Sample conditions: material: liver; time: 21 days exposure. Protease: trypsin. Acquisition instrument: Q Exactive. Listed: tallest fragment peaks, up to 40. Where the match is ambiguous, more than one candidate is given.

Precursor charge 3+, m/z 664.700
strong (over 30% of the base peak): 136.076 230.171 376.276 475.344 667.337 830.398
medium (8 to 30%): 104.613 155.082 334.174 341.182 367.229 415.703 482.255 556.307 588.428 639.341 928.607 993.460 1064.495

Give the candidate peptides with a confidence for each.
(+229.16)-HDGQYYAPGSVIVK(+229.16) (0.99)

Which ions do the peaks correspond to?
667.337 b4
136.076 immonium Y
475.344 y2
376.276 y1
230.171 intact tag
830.398 b5
588.428 y3
993.460 b6
341.182 internal PGSV
1064.495 b7
415.703 b5^2+
482.255 b2
639.341 a4
928.607 y7
155.082 internal PG
334.174 b4^2+
367.229 b1